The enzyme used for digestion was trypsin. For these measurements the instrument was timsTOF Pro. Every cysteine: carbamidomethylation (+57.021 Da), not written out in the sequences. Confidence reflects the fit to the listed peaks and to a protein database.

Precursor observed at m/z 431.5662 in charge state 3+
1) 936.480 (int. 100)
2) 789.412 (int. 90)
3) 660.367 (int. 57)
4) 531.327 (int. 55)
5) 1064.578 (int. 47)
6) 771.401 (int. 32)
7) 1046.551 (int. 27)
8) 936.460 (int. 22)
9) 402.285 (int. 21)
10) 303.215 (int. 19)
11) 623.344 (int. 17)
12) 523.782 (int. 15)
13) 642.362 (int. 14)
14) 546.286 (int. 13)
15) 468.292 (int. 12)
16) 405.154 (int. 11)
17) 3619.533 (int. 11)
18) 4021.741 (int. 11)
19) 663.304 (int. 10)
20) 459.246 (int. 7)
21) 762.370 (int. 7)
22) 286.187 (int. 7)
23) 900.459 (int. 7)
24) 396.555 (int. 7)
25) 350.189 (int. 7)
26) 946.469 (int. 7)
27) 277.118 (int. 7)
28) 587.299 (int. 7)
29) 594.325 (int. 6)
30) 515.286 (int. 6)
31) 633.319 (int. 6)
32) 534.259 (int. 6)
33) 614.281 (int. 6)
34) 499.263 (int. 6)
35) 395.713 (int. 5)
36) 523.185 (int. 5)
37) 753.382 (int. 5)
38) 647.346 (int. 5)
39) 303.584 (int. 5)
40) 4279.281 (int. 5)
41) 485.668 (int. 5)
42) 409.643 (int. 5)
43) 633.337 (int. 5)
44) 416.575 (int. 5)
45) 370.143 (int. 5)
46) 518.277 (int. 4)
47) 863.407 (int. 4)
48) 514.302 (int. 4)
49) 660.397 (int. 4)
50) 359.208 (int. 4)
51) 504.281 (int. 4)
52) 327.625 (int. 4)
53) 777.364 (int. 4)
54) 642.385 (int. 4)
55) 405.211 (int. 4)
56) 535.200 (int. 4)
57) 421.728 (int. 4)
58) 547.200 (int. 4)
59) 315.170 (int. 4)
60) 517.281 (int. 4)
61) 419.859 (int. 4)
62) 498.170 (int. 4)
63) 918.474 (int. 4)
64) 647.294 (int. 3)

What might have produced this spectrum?
DLKFEEEVKR
Confidence: confident

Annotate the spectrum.
| m/z | ion |
|---|---|
| 277.118 | int(FE) |
| 286.187 | y(2)-NH3 |
| 303.215 | y(2) |
| 402.285 | y(3) |
| 405.211 | int(KFE) |
| 504.281 | b(4) |
| 514.302 | y(4)-NH3 |
| 523.782 | y(8)-H2O++ |
| 531.327 | y(4) |
| 534.259 | int(KFEE) |
| 642.362 | y(5)-H2O |
| 660.367 | y(5) |
| 762.370 | b(6) |
| 771.401 | y(6)-H2O |
| 789.412 | y(6) |
| 918.474 | y(7)-H2O |
| 936.480 | y(7) |
| 1064.578 | y(8) |